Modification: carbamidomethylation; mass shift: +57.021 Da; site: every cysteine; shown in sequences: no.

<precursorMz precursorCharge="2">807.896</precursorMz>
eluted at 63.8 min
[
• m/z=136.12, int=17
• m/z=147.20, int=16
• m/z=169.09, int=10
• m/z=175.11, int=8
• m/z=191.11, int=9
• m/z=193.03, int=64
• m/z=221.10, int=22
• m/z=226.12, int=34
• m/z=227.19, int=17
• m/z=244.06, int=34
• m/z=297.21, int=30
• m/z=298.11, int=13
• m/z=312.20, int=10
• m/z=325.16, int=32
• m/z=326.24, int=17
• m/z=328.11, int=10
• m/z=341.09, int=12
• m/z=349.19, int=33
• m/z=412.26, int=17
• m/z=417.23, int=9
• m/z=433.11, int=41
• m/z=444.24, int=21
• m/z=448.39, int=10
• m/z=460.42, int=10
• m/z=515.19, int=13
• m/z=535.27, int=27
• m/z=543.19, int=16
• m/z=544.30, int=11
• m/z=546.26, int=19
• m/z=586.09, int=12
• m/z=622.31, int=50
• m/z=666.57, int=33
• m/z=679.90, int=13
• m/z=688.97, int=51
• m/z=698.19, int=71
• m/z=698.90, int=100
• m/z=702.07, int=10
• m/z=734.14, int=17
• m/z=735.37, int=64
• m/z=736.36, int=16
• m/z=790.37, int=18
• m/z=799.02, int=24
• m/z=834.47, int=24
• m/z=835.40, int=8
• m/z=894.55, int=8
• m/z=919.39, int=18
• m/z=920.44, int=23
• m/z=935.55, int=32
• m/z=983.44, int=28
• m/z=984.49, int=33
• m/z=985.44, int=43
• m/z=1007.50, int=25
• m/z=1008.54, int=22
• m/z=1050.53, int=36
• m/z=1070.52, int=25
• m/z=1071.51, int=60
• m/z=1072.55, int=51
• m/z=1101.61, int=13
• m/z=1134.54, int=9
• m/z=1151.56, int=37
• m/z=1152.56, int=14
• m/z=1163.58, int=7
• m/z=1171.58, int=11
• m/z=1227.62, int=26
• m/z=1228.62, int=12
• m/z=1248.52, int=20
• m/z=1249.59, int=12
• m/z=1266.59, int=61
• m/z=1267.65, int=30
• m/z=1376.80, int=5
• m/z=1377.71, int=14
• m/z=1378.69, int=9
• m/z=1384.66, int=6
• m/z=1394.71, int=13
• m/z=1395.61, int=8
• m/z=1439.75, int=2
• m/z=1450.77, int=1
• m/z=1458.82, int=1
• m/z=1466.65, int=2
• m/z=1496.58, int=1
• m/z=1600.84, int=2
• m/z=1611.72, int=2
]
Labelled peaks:
- 698.19: y13^2
- 735.37: y7
- 193.03: a2
- 1266.59: y12
- 622.31: y6
- 1151.56: y11
- 1050.53: y10
- 349.19: y3
- 935.55: y9
- 1267.65: y12 isotope
- 535.27: y5
- 799.02: parent-H2O^2
- 834.47: y8
- 221.10: b2
- 1248.52: b12-H2O
- 136.12: immonium Y
- 736.36: y7 isotope
- 147.20: y1
- 1152.56: y11 isotope
- 1377.71: y13-NH3
- 1394.71: y13
- 448.39: y4
- 1134.54: y11-NH3
- 1378.69: y13-NH3 isotope
- 1395.61: y13 isotope
- 835.40: y8 isotope
- 1376.80: y13-H2O
- 1450.77: b14-H2O
Candidate: GYQDTDTVLSSVTTK
Match confidence: 99%
Competing matches: none
Modifications: none | Molecular formula: C68H111N17O28 | Calculated monoisotopic mass: 1613.7784 Da | Backbone bonds with an ion: 12 of 14 | Protein match: P2X purinoceptor 4a (p2rx4a, F8W463) | Residues: 56-70 | Taxon: Danio rerio | Precursor neutral mass: 1613.777 Da | Residues the ladder does not order: G1-Y2

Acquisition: Sampled organism(s): Danio rerio. Experimental condition: material: extracellular vesicles. The digesting enzyme was trypsin. Fragmentation by HCD; spectra measured on LTQ Orbitrap. Expect fragment mass errors of up to 0.5 m/z.